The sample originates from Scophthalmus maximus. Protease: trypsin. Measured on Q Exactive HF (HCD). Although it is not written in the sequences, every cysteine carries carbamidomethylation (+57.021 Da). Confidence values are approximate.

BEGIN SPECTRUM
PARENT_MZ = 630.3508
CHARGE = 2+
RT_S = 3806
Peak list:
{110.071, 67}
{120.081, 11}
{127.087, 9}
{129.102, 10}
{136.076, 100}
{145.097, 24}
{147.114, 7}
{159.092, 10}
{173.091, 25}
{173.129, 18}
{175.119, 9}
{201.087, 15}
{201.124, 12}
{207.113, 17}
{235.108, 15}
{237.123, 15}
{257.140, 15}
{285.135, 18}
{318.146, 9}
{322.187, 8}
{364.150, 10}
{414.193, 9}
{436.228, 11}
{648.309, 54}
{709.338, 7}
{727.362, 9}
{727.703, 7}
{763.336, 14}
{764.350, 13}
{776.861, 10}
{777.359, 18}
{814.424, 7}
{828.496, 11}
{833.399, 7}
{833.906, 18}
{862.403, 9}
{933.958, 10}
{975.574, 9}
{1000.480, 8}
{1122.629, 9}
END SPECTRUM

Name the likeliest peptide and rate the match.
HFFPTLALWK, 99%

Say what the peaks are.
mz,ion
147.114,y1
828.496,y7
975.574,y8
1122.629,y9
285.135,b2
814.424,b7
129.102,y1-H2O
414.193,b3-H2O
257.140,a2
110.071,imm(H)
120.081,imm(F)
159.092,imm(W)

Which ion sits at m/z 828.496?
m/z 828.496 corresponds to y7, i.e. the last 7 residues (PTLALWK), charge 1+.